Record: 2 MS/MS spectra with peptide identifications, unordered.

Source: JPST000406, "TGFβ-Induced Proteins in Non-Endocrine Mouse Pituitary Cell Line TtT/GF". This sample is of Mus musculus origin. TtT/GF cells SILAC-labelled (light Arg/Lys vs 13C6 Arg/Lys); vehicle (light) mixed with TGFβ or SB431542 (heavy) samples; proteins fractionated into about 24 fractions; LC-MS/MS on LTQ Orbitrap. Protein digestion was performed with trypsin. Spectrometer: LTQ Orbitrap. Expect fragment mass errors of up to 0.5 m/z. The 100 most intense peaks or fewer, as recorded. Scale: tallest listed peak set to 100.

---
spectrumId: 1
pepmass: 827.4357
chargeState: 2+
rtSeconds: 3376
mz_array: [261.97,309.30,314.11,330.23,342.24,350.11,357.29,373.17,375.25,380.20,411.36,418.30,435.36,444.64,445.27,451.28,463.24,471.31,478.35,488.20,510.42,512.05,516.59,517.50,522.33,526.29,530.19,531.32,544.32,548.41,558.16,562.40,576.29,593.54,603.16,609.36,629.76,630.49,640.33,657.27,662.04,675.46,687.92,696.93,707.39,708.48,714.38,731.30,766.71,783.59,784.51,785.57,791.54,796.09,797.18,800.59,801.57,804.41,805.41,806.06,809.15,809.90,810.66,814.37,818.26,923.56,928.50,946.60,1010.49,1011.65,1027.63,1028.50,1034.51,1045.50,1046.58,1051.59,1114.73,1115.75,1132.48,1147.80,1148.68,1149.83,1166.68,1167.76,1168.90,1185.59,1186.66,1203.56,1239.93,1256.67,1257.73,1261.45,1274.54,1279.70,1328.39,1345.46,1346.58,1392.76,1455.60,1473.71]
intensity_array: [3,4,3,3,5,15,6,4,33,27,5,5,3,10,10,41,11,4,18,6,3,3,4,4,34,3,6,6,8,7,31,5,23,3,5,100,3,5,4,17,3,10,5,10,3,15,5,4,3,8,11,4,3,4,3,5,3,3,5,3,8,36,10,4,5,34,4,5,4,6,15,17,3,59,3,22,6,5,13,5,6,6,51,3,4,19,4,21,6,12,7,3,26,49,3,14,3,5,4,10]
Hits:
#1 TC(+57.02)IIPEAFLVFTSR (99%)
Explained intensity: 38%
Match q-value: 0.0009
Protein match: Low-density lipoprotein receptor-related protein 5 (Lrp5, Q91VN0)
Protein positions: 638-651
Species: Mus musculus
What each peak is: 510.42 is y4, 609.36 is y5, 1166.68 is y10, 1279.70 is y11, 640.33 is y11²⁺, 696.93 is y12²⁺, 375.25 is b3, 488.20 is b4, 714.38 is b6, 1045.50 is b9, 923.56 is y8-NH3, 1051.59 is y9-H2O, 1148.68 is y10-H2O, 357.29 is b3-H2O, 1027.63 is b9-H2O, 1028.50 is b9-NH3, 1046.58 is b9 iso1, 1167.76 is y10 iso1

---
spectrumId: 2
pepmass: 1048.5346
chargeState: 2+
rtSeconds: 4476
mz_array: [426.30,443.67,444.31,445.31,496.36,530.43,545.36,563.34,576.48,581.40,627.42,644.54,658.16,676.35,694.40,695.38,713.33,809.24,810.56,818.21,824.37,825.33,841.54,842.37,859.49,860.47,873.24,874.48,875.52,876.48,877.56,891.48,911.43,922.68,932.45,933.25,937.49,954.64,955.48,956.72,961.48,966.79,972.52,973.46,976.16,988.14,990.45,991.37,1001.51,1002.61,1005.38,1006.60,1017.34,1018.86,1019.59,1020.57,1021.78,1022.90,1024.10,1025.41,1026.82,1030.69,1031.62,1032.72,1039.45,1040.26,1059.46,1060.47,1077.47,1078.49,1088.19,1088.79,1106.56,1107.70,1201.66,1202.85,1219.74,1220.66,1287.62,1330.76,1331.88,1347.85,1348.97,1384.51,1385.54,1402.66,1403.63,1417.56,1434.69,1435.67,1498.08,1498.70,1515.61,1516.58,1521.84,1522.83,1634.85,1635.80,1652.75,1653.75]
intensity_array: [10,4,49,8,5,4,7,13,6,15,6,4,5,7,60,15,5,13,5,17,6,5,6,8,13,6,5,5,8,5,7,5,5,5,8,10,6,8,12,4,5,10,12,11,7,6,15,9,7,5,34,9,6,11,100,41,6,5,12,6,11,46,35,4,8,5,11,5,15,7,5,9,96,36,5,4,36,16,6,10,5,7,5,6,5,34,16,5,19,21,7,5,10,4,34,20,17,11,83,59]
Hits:
#1 TMNDLSSQLSPLDLHPSLK (99%)
Explained intensity: 67%
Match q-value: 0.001
Protein match: Utrophin (Utrn, E9Q6R7)
Protein positions: 2749-2767
Species: Mus musculus
What each peak is: 444.31 is y4, 581.40 is y5, 694.40 is y6, 1019.59 is y9, 1106.56 is y10, 1219.74 is y11, 1347.85 is y12, 1434.69 is y13, 1521.84 is y14, 932.45 is y17²⁺, 990.45 is b9, 1077.47 is b10, 1287.62 is b12, 1402.66 is b13, 1515.61 is b14, 1652.75 is b15, 426.30 is y4-H2O, 563.34 is y5-H2O, 676.35 is y6-H2O, 1001.51 is y9-H2O, 1201.66 is y11-H2O, 1330.76 is y12-NH3, 859.49 is b8-H2O, 972.52 is b9-H2O, 1059.46 is b10-H2O, 1498.70 is b14-NH3, 875.52 is y16²⁺ or b16²⁺, 1634.85 is y15 or b15-H2O, 1039.45 is parent-H2O²⁺, 445.31 is y4 iso1, 695.38 is y6 iso1, 991.37 is b9 iso1, 1020.57 is y9 iso1, 1078.49 is b10 iso1, 1107.70 is y10 iso1, 1202.85 is y11-H2O iso1, 1220.66 is y11 iso1, 1331.88 is y12-NH3 iso1, 1348.97 is y12 iso1, 1403.63 is b13 iso1, 1435.67 is y13 iso1, 1516.58 is b14 iso1, 1522.83 is y14 iso1, 1653.75 is b15 iso1